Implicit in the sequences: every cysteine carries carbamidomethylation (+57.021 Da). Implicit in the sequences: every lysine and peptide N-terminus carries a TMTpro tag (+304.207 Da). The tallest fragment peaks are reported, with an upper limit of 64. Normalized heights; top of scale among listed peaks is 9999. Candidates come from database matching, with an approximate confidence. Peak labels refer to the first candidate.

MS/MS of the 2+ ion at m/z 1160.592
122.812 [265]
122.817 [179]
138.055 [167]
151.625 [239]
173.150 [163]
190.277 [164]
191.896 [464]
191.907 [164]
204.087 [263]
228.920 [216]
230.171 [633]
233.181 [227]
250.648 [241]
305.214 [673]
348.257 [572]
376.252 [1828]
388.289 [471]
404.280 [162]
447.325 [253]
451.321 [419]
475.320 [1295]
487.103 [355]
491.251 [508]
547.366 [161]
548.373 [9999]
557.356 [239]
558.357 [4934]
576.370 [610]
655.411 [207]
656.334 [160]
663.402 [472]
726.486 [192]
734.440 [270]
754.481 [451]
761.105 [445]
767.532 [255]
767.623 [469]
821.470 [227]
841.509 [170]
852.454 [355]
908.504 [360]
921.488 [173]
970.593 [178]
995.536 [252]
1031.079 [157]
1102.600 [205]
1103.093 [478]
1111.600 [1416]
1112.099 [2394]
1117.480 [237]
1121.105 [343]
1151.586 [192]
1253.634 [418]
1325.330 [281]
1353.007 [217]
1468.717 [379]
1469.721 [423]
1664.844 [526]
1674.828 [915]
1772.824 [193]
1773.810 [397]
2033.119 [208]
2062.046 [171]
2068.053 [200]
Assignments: 548.373 y2, 558.357 b3-98, 1112.099 precursor-98^2 iso1, 376.252 b1, 1111.600 precursor-98^2, 475.320 b2, 1674.828 b15-98, 305.214 intact tag, 348.257 a1, 1664.844 y14, 663.402 y3, 754.481 b5-98, 1469.721 y12 iso1, 451.321 y1, 1253.634 y10, 1468.717 y12, 908.504 y6, 852.454 b5, 734.440 y4, 447.325 a2, 995.536 y7, 821.470 y5, 655.411 b4-98, 1151.586 precursor-18^2, 841.509 b6-98, 656.334 b3
Leading candidate: AVT[+79.9663]PVSQGSNSSSADPK
Est. probability: 99%
Formula: C82[13C]14H161N22[15N]4O37P; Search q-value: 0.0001; Source protein: B-cell CLL/lymphoma 9 protein (Bcl9, Q9D219); Protein positions: 313-329; Protein's organism: Mus musculus; Observed mass: 2319.169 Da

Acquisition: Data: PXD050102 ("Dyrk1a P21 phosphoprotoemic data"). Material from Mus musculus was analysed. The proteins were cleaved with trypsin. The fragmentation method was HCD, and the measurements were made on Orbitrap Fusion.